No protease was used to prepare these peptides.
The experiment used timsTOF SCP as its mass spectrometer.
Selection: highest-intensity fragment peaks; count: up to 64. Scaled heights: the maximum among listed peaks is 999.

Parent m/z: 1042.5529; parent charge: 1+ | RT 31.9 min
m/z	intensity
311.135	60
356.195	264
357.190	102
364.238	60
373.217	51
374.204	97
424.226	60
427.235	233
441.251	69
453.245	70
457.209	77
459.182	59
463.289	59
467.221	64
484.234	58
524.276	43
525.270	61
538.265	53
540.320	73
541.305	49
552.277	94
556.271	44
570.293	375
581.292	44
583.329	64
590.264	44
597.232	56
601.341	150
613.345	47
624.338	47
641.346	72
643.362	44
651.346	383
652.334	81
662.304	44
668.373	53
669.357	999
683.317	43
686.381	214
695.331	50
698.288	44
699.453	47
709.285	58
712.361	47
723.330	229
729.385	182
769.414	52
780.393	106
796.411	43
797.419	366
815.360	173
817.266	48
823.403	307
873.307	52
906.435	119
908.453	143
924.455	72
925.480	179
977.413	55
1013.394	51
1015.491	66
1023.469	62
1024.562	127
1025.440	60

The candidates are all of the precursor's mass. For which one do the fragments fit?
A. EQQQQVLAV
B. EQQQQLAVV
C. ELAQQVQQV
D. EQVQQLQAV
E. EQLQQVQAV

Option C. How many b and y ions match? 1 for A, 1 for B, 7 for C, 3 for D and 1 for E.

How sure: very strong
Assigned peaks:
356.195 y_3-H2O
374.204 y_3
424.226 b_4-H2O
427.235 int AQQV
441.251 int LAQQ
552.277 b_5-H2O
570.293 b_5
601.341 y_5
651.346 b_6-H2O
652.334 b_6-NH3
669.357 b_6
712.361 y_6-NH3
729.385 y_6
769.414 a_7
780.393 b_7-NH3
797.419 b_7
908.453 b_8-NH3
925.480 b_8
1024.562 precursor-H2O